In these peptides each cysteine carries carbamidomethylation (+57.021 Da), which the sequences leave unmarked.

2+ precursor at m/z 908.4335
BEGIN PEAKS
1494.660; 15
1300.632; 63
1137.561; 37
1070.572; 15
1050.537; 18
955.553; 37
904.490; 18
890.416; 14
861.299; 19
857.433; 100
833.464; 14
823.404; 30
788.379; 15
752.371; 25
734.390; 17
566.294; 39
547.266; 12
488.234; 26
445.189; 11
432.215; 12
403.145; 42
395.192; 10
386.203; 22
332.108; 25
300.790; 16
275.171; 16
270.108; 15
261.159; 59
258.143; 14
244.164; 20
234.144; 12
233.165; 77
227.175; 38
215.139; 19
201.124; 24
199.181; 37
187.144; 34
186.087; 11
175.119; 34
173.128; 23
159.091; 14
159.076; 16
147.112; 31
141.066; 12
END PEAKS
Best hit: ASEDIYSNLAWYQQK (0.99)
Stretches of unproven order: A1-S2, E3-D4, N8-L9, Y12-Q13
Explained peaks:
b(2)-H2O 141.066
y(1) 147.112
b(2) 159.076
immonium W 159.091
y(2)-NH3 258.143
b(3)-H2O 270.108
y(2) 275.171
internal-SED 332.108
y(3)-NH3 386.203
b(4) 403.145
internal-SEDI 445.189
y(4) 566.294
y(5) 752.371
y(6) 823.404
y(8) 1050.537
y(9) 1137.561
y(10) 1300.632

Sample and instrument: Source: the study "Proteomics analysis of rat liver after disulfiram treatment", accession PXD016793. Source organism: Rattus norvegicus. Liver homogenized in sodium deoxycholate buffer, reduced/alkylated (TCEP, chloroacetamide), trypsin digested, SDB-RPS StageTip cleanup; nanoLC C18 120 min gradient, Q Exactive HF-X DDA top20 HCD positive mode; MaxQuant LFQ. Sample details: strain: Sprague-Dawley; material: liver; treatment: disulfiram; dose: 100 mg/kg body weight; medium: standard diet; time: 12 weeks. Digestion of the proteins employed trypsin. Fragmentation | HCD.